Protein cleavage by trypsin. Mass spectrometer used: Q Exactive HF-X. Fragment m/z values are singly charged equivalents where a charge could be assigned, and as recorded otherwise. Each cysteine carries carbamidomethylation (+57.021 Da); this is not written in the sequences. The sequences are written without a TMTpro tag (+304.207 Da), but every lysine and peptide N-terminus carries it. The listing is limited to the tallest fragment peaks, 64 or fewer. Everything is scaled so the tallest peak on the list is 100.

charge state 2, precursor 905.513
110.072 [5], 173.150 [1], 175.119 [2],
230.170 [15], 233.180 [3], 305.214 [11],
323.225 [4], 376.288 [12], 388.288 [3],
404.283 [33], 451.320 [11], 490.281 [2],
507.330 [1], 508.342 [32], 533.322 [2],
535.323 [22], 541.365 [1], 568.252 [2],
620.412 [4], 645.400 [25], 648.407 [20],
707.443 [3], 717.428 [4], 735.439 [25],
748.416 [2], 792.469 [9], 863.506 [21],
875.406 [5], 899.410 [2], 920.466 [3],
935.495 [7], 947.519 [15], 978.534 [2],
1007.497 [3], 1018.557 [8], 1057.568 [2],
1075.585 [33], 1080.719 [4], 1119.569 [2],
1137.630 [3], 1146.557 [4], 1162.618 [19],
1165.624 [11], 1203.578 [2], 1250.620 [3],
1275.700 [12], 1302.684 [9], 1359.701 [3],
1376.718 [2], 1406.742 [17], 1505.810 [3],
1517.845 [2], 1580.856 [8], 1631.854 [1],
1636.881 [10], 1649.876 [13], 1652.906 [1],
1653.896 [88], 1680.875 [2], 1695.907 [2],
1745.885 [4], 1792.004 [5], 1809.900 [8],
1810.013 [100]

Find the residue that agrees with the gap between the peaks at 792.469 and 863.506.
The residue matching the gap of 71.037 is alanine (A), residue mass 71.037.

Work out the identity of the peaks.
- 451.320: y1
- 508.342: y2
- 645.400: y3
- 792.469: y4
- 863.506: y5
- 978.534: y6
- 1075.585: y7
- 1162.618: y8
- 1275.700: y9
- 1406.742: y10
- 404.283: b1
- 535.323: b2
- 648.407: b3
- 735.439: b4
- 947.519: b6
- 1018.557: b7
- 1165.624: b8
- 1302.684: b9
- 1359.701: b10
- 1057.568: y7-H2O
- 717.428: b4-H2O
- 376.288: a1
- 507.330: a2
- 620.412: a3
- 707.443: a4
- 1137.630: a8
- 1810.013: prec
- 568.252: internal PDAFH
- 110.072: H immonium
- 305.214: whole tag

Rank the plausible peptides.
#1 VMLSPDAFHGK [0.99]

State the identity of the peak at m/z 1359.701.
mz=1359.701; ion=b10; description=the first 10 residues (VMLSPDAFHG), charge 1+

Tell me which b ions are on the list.
b1, b2, b3, b4, b6, b7, b8, b9 and b10.